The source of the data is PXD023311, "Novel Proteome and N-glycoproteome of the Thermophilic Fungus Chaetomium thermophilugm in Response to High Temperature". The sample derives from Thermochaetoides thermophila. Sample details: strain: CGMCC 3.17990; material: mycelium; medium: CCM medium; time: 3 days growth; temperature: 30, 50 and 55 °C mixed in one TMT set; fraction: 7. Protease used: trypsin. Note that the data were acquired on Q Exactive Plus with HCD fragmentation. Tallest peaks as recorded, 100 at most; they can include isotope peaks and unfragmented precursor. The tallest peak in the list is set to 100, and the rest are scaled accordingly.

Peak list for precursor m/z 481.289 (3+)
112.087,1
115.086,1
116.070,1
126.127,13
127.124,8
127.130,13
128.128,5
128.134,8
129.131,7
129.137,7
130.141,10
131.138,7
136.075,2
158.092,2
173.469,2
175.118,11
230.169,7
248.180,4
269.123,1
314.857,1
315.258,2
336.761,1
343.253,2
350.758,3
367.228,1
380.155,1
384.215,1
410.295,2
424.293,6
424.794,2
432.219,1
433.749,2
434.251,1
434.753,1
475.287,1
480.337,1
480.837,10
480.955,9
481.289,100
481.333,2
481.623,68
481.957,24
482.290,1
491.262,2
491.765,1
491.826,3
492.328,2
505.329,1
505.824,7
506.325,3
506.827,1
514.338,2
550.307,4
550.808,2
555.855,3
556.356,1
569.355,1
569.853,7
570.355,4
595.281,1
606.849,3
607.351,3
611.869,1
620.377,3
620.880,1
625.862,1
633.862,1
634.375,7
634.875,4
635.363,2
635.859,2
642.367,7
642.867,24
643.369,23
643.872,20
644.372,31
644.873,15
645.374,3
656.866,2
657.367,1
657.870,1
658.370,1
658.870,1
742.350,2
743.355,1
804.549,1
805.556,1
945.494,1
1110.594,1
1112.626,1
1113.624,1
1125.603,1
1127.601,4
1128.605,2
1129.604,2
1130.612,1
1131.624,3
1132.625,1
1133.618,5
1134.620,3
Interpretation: [TMT6plex]-IK[TMT6plex]FYQER
P(correct): 0.99
Modifications: a TMT 6/10/11-plex tag on the N-terminus and a TMT 6/10/11-plex tag on K2; Monoisotopic mass: 1440.8495 Da; Backbone bonds with an ion: 6 of 6; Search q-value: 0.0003; Measured neutral mass: 1440.845 Da
Peak assignments: 112.087: imm R-NH3; 126.127: tag reporter; 127.124: tag reporter; 127.130: tag reporter; 128.128: tag reporter; 128.134: tag reporter; 129.131: tag reporter; 129.137: tag reporter; 130.141: tag reporter; 131.138: tag reporter; 136.075: imm Y; 158.092: y1-NH3; 175.118: y1; 230.169: tag ion; 315.258: a1; 343.253: b1; 350.758: b2++; 424.293: b3++; 424.794: b3++ isotope; 432.219: y3; 475.287: precursor-H2O+++; 481.289: precursor+++; 481.623: precursor+++ isotope; 481.957: precursor+++ 2nd isotope; 482.290: precursor+++ 3rd isotope; 505.824: b4++; 506.325: b4++ isotope; 506.827: b4++ 2nd isotope; 550.307: y6++; 550.808: y6++ isotope; 569.853: b5++; 570.355: b5++ isotope; 595.281: y4; 625.862: b6-NH3++; 634.375: b6++; 634.875: b6++ isotope; 742.350: y5; 743.355: y5 isotope